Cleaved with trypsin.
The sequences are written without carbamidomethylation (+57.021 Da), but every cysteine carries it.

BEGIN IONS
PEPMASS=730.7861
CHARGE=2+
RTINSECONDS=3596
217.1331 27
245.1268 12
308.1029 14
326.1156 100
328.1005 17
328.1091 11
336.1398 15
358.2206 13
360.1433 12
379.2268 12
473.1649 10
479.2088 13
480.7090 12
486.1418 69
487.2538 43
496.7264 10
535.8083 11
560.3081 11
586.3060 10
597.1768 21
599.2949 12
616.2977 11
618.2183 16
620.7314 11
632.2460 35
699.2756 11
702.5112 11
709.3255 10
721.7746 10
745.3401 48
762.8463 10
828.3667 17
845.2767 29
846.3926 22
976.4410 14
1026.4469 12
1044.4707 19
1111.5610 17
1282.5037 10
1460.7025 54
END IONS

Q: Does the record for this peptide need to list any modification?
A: Nope.

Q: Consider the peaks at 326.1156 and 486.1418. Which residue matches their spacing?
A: The interval measures 160.0262 and matches cysteine (C) with carbamidomethylation, residue mass 160.0306.

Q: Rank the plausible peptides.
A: MLLEEETECFC [near certain]

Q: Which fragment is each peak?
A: 326.1156 y2 | 486.1418 y3 | 845.2767 y6 | 358.2206 b3 | 487.2538 b4 | 616.2977 b5 | 745.3401 b6 | 846.3926 b7 | 308.1029 y2-H2O | 597.1768 y4-H2O | 828.3667 b7-H2O | 217.1331 a2 | 721.7746 prec-H2O^2